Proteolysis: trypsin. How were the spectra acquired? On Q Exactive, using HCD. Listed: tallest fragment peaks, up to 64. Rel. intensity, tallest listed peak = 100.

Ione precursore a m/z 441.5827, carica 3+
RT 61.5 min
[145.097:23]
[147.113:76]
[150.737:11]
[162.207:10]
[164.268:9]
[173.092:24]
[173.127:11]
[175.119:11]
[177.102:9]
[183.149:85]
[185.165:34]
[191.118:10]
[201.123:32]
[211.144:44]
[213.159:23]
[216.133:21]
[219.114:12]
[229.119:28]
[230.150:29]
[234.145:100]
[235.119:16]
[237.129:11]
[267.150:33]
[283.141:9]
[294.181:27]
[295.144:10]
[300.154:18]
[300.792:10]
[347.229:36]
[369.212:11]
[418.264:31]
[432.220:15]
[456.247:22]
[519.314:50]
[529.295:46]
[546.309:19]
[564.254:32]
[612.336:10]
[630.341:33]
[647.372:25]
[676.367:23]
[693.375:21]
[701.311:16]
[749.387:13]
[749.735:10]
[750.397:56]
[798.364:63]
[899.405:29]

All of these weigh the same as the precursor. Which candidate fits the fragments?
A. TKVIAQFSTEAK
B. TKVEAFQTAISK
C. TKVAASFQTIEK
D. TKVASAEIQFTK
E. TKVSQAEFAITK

B

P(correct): 99%
Assigned peaks: {"y1": 147.113, "y4-NH3^2": 201.123, "y2-H2O": 216.133, "b2": 230.150, "y2": 234.145, "internal VEA": 300.154, "y3": 347.229, "y4": 418.264, "y5": 519.314, "b5": 529.295, "y6-NH3": 630.341, "y6": 647.372, "b6": 676.367}